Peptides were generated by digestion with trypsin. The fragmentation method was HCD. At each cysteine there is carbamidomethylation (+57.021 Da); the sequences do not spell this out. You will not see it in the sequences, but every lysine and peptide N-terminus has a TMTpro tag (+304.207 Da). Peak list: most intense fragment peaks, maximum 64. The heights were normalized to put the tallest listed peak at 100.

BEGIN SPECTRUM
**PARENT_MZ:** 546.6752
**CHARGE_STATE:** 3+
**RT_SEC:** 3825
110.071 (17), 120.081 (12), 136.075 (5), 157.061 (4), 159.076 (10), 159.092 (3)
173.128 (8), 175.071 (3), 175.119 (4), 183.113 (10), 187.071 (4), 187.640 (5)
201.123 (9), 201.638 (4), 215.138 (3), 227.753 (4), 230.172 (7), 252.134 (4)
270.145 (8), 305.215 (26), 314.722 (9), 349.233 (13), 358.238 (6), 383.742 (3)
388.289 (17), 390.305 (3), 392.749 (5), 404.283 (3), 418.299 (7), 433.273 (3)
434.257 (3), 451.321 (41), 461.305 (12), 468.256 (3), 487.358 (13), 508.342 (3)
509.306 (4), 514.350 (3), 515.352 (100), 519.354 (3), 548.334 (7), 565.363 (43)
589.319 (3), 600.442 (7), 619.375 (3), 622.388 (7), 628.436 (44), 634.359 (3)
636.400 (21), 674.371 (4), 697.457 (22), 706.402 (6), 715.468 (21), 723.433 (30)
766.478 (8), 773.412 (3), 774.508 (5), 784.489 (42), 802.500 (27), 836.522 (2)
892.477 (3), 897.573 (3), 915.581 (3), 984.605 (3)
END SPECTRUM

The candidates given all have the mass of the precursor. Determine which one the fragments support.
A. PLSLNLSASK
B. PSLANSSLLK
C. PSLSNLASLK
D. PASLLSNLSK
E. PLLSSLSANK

E; PLLSSLSANK.

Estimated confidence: very high
What each peak is: 451.321 [y1 +K] | 565.363 [y2 +N] | 636.400 [y3 +A] | 723.433 [y4 +S] | 836.522 [y5 +L] | 515.352 [b2 +PL] | 628.436 [b3 +L] | 715.468 [b4 +S] | 802.500 [b5 +S] | 915.581 [b6 +L] | 548.334 [y2-NH3] | 619.375 [y3-NH3] | 706.402 [y4-NH3] | 697.457 [b4-H2O] | 784.489 [b5-H2O] | 897.573 [b6-H2O] | 984.605 [b7-H2O] | 487.358 [a2] | 600.442 [a3] | 774.508 [a5] | 157.061 [int(SS-H2O)] | 159.076 [int(SA)] | 173.128 [int(LS-CO)] | 175.071 [int(SS)] | 183.113 [int(LS-H2O)] | 201.123 [int(LS)] | 305.215 [whole tag]